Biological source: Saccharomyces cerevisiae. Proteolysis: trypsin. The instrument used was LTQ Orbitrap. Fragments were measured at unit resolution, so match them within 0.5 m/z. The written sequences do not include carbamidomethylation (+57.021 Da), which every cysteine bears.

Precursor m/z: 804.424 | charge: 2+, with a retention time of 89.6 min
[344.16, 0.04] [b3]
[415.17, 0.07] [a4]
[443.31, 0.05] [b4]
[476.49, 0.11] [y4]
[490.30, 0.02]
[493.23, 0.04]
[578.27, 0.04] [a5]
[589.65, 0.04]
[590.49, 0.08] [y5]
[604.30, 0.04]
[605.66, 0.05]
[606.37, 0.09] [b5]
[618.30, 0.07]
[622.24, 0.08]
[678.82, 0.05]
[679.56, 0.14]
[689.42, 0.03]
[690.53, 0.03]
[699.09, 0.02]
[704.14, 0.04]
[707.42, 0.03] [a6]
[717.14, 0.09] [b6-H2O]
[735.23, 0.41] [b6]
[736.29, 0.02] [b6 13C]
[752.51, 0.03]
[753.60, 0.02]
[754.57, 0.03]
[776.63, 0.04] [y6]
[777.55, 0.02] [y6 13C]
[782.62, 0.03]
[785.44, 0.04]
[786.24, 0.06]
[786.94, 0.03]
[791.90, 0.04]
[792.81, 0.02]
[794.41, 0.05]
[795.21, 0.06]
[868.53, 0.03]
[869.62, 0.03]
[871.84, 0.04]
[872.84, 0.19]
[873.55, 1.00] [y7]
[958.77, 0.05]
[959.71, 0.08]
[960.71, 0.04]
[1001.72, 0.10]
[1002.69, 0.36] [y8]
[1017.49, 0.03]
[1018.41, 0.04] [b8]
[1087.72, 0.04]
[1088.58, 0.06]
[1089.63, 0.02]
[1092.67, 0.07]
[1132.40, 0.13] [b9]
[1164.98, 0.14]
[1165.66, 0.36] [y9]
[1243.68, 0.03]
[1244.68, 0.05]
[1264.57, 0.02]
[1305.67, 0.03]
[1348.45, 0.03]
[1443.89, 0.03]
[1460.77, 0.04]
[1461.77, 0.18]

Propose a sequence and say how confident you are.
IDDVYEPWNPLIK(+6.02)
Chance of being right: 99%